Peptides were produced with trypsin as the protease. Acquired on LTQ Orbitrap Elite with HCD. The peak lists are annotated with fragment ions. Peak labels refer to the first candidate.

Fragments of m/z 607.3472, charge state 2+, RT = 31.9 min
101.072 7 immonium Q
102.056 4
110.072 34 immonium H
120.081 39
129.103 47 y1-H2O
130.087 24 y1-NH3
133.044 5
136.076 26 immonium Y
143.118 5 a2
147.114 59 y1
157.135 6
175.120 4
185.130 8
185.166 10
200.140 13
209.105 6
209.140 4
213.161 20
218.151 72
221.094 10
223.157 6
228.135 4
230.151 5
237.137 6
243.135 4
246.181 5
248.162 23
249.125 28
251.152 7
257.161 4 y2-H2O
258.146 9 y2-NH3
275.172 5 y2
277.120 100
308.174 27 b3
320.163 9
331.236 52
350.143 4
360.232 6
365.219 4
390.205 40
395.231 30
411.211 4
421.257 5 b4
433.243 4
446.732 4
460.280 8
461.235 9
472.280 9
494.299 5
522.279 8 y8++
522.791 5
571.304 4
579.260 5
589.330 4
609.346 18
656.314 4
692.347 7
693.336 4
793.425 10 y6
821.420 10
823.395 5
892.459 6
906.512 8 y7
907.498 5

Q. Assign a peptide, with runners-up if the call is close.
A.
1) VAHIYQNLQK [very likely]

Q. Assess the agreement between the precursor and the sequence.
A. Theoretical m/z = 607.3380, thus error = +15.1 ppm.

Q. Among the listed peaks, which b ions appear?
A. b3 and b4.

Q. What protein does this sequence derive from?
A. Mitochondrial 37S ribosomal protein RSM22 (RSM22, Q5A2C7), residues 137 to 146.